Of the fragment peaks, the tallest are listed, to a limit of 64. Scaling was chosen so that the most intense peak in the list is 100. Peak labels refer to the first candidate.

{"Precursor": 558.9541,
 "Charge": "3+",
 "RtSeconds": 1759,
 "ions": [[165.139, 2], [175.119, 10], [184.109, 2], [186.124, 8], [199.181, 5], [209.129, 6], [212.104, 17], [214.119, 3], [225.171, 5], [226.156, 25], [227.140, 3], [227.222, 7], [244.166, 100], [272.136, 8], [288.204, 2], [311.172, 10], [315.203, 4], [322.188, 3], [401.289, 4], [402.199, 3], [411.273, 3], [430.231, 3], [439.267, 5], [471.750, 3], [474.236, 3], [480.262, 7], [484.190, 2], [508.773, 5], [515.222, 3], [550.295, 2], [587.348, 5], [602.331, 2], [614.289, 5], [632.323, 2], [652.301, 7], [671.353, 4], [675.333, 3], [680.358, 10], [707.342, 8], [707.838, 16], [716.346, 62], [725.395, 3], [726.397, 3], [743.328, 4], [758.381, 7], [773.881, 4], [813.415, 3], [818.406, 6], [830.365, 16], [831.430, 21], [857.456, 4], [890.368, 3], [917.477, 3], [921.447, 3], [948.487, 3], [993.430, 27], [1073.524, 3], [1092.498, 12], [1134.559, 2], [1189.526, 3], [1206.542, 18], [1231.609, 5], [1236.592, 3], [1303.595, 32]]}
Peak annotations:
  244.166 y2 +PK
  758.381 y6
  857.456 y7 +V
  1073.524 y9 +SE
  1236.592 y10 +Y
  773.881 y13++ +PNV
  226.156 b2 +KP
  439.267 b4 +NV
  602.331 b5 +Y
  818.406 b7 +SE
  917.477 b8 +V
  716.346 b12++
  227.140 y2-NH3
  209.129 b2-NH3
  322.188 b3-H2O
  671.353 b6-H2O
  707.342 b12-H2O++
  707.838 b12-NH3++
  411.273 a4
  184.109 internal PN-CO
  186.124 internal NV-CO
  212.104 internal PN
  214.119 internal NV
  272.136 internal DR
  311.172 internal PNV
  474.236 internal PNVY
  515.222 internal QDRD
Peptide call: KPNVYSEVQDRDPK
Probability: 99%
Modified residues: none
Molecular formula: C72H115N21O25
Theoretical neutral mass: 1673.8373 Da
Share of listed intensity explained: 56%
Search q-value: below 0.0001
Protein: Caveolin (cav2, Q6IQM8)

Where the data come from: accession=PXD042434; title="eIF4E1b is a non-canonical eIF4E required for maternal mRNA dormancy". The sample comes from Danio rerio. Digestion protease: trypsin. Fragmentation: HCD.